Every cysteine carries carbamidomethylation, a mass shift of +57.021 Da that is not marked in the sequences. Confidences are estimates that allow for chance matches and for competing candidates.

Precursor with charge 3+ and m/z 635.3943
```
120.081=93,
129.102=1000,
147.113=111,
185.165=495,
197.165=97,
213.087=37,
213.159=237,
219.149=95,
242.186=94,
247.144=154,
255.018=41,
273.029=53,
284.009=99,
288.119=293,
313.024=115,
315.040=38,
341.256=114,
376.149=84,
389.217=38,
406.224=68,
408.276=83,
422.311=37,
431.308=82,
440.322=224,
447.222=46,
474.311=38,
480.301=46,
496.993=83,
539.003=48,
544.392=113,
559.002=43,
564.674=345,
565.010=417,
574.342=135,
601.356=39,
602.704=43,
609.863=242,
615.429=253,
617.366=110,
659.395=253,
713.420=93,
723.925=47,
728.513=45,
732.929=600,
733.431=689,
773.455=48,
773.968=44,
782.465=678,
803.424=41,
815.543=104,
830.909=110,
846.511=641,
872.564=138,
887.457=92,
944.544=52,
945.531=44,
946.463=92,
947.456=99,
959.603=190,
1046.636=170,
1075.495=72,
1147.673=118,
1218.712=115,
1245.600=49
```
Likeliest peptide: VIKVFVATSSGSIAIRKK
P(correct): 99%
PTMs: none | Elemental formula: C87H154N24O23 | Backbone bonds with an ion: 15 of 17 | Source protein: SH3 domain-binding glutamic acid-rich protein (SH3BGR, P55822) | Residues: 65-82 | Species: Homo sapiens | Precursor neutral mass: 1903.161 Da
What each peak is: 120.081 imm. F | 129.102 y1-H2O+ | 147.113 y1+ | 185.165 a2+ | 213.159 b2+ | 219.149 int(VF-CO) | 242.186 int(IK) | 247.144 int(VF) | 341.256 b3+ | 408.276 y7++ | 422.311 b4-H2O+ | 431.308 y3+ | 440.322 b4+ | 480.301 y9++ | 544.392 y4+ | 564.674 y16+++ | 565.010 y16+++ iso1 | 574.342 y11++ | 609.863 y12++ | 615.429 y5+ | 659.395 y13++ | 723.925 y14-H2O++ | 728.513 y6+ | 732.929 y14++ | 733.431 y14++ iso1 | 773.455 y15-H2O++ | 782.465 y15++ | 815.543 y7+ | 846.511 y16++ | 872.564 y8+ | 959.603 y9+ | 1046.636 y10+ | 1147.673 y11+ | 1218.712 y12+

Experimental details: Sampled organism(s): Homo sapiens. How were the ions fragmented? By HCD.